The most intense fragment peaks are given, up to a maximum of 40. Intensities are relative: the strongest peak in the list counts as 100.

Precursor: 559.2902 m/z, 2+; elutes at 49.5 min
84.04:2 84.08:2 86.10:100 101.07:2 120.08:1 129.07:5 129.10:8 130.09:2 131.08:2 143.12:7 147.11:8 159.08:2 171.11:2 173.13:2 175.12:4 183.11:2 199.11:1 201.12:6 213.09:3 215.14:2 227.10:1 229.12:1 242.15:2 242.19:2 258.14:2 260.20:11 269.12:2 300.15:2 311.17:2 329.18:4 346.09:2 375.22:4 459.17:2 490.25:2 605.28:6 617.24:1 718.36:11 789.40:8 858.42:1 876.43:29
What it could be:
#1 AGISALDDDLK (0.99)
Elemental formula: C47H80N12O19; Theoretical neutral mass: 1116.5663 Da; Mass error: -0.4 ppm; Explained intensity: 93%; From protein: 50S ribosomal protein L10 (rplJ, A0ACD4B453); Observed mass: 1116.566 Da; Order not fixed by the main ion series: A1-G2
Identified fragments:
* 86.10 = imm(L/I)
* 876.43 = y8
* 718.36 = y6
* 260.20 = y2
* 789.40 = y7
* 129.10 = y1-H2O
* 147.11 = y1
* 143.12 = GI-CO internal
* 201.12 = IS internal
* 605.28 = y5
* 129.07 = b2
* 329.18 = b4
* 375.22 = y3
* 490.25 = y4
* 258.14 = GIS internal
* 84.08 = imm(K-NH3)
* 242.15 = b3
* 131.08 = SA-CO internal
* 159.08 = SA internal
* 459.17 = LDDD internal
* 242.19 = y2-H2O
* 173.13 = IS-CO internal
* 130.09 = y1-NH3
* 311.17 = b4-H2O
* 183.11 = IS-H2O internal
* 346.09 = DDD internal
* 300.15 = ALD internal
* 171.11 = GI internal
* 101.07 = a2
* 858.42 = y8-H2O
* 229.12 = LD internal

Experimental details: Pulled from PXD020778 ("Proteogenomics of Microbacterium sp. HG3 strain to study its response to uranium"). The material is from Microbacterium sp. Recorded for this sample: strain: HG3. The protease here was trypsin. Tandem mass spectra were obtained on Q Exactive HF.